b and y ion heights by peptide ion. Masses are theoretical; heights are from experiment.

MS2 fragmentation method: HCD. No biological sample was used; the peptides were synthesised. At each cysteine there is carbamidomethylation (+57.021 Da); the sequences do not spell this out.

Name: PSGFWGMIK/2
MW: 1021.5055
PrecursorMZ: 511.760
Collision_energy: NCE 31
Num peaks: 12
147.113 20 y1+
185.092 21 b2+
242.114 5 b3+
260.197 8 y2+
389.182 6 b4+
448.259 11 y4+
632.283 6 b6+
634.338 16 y5+
763.323 12 b7+
781.407 8 y6+
838.428 56 y7+
925.460 100 y8+

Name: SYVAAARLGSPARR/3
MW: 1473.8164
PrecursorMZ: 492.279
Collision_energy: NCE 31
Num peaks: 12
175.119 25 y1+
250.159 4 y4++
251.103 49 b2+
322.185 2 y6++
350.171 10 b3+
421.208 2 b4+
499.310 3 y4+
527.815 27 y10++
563.334 100 y11++
612.868 96 y12++
650.860 12 b13++
694.399 2 y13++

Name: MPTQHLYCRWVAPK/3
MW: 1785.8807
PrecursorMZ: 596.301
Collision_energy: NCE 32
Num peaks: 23
147.113 17 y1+
229.101 3 b2+
244.166 86 y2+
315.203 25 y3+
330.148 8 b3+
414.271 3 y4+
458.207 3 b4+
540.276 6 y8++
594.276 7 b9++
595.266 3 b5+
596.818 53 y9++
665.348 43 y10++
687.316 9 b10++
708.350 3 b6+
729.377 22 y11++
736.850 18 b11++
772.368 38 b12++
779.901 60 y12++
828.427 100 y13++
916.482 8 y7+
1079.546 20 y8+
1192.630 10 y9+
1329.688 3 y10+

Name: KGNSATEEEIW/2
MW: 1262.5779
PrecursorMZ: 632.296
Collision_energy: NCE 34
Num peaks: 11
205.097 100 y1+
300.167 4 b3+
318.181 19 y2+
387.199 3 b4+
409.188 1 b8++
458.236 9 b5+
559.283 10 b6+
688.326 17 b7+
817.369 24 b8+
946.411 74 b9+
1059.495 28 b10+

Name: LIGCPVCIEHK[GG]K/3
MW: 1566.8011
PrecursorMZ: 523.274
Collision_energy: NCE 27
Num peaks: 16
147.113 6 y1+
227.175 12 b2+
284.197 2 b3+
389.251 6 y2+
464.737 4 y6++
514.271 6 y7++
526.310 4 y3+
562.798 65 y8++
642.813 15 y9++
655.352 4 y4+
671.324 100 y10++
727.866 17 y11++
768.436 4 y5+
928.467 13 y6+
1027.535 2 y7+
1124.588 19 y8+

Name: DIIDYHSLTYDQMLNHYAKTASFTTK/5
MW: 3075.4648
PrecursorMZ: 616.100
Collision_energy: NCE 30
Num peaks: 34
147.113 28 y1+
229.118 100 b2+
248.160 19 y2+
342.202 7 b3+
349.208 22 y3+
418.887 3 y11+++
442.248 3 y8++
494.596 7 y13+++
496.277 10 y4+
538.277 3 y14+++
559.298 14 y10++
583.309 36 y5+
611.293 4 b10++
619.305 14 y16+++
627.828 30 y11++
654.346 36 y6+
673.660 4 y17+++
684.849 68 y12++
707.342 13 y18+++
741.391 100 y13++
755.393 49 y7+
806.911 89 y14++
819.734 10 y21+++
870.941 30 y15++
883.488 24 y8+
912.431 8 y23+++
928.454 49 y16++
954.525 33 y9+
1009.986 16 y17++
1060.510 11 y18++
1117.589 21 y10+
1160.568 5 y20++
1254.648 5 y11+
1368.691 9 y12+

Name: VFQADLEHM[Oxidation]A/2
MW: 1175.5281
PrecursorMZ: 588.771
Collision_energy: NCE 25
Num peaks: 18
237.090 5 y2+
247.144 52 b2+
366.155 2 y6++
374.149 20 y3+
375.203 37 b3+
446.240 11 b4+
465.703 42 y8++
503.192 17 y4+
539.237 42 y9++
544.247 5 b9++
561.267 6 b5+
616.276 17 y5+
674.351 4 b6+
731.303 45 y6+
802.340 100 y7+
930.399 90 y8+
940.452 3 b8+
1077.467 16 y9+

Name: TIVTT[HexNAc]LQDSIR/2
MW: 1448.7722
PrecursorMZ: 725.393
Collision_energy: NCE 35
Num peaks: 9
175.119 62 y1+
215.139 100 b2+
314.207 12 b3+
375.235 98 y3+
490.262 12 y4+
618.321 28 y5+
731.405 36 y6+
1136.579 9 y8+
1235.648 9 y9+

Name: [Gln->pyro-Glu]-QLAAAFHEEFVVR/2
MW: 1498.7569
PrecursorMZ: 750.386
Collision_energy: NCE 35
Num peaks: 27
175.119 35 y1+
225.123 3 b2+
274.187 9 y2+
296.160 74 b3+
367.198 100 b4+
373.256 8 y3+
438.235 40 b5+
458.238 65 y7++
520.324 21 y4+
531.772 23 y8++
567.291 16 y9++
585.303 4 b6+
602.809 15 y10++
638.328 8 y11++
649.367 33 y5+
722.362 9 b7+
778.409 68 y6+
851.405 6 b8+
915.468 79 y7+
980.447 8 b9+
1062.537 50 y8+
1127.516 7 b10+
1133.574 28 y9+
1204.611 8 y10+
1226.584 5 b11+
1275.648 2 y11+
1325.652 1 b12+

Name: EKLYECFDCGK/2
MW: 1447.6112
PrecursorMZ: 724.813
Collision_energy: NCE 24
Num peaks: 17
147.113 6 y1+
204.134 26 y2+
258.145 25 b2+
364.165 79 y3+
371.229 59 b3+
479.192 32 y4+
534.292 19 b4+
626.260 18 y5+
660.292 30 y10++
663.335 19 b5+
786.291 56 y6+
915.333 59 y7+
970.434 9 b7+
1078.397 100 y8+
1085.461 46 b8+
1191.481 97 y9+
1245.491 8 b9+

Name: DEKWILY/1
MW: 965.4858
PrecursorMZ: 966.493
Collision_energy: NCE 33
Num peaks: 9
182.081 1 y1+
245.077 7 b2+
295.165 7 y2+
373.172 38 b3+
559.251 100 b4+
594.329 1 y4+
672.335 47 b5+
722.424 3 y5+
785.419 13 b6+

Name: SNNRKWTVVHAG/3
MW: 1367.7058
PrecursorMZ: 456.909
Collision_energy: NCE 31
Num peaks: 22
147.076 60 y2+
202.082 24 b2+
241.640 2 y5++
284.135 100 y3+
300.664 9 b5++
383.204 41 y4+
393.704 57 b6++
444.228 20 b7++
472.226 12 b4+
482.272 30 y5+
493.762 39 b8++
527.301 14 y9++
543.296 87 b9++
583.320 72 y6+
584.323 65 y10++
600.321 67 b5+
611.826 95 b10++
641.344 17 y11++
769.399 12 y7+
786.401 8 b6+
986.517 4 b8+
1085.585 6 b9+

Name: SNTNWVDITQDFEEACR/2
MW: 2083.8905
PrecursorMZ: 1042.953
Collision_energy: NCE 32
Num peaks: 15
175.119 5 y1+
202.082 20 b2+
406.187 13 y3+
417.173 6 b4+
535.229 20 y4+
603.252 23 b5+
664.272 6 y5+
811.340 37 y6+
926.367 23 y7+
1054.426 21 y8+
1155.474 75 y9+
1268.558 28 y10+
1383.584 100 y11+
1482.653 42 y12+
1668.732 6 y13+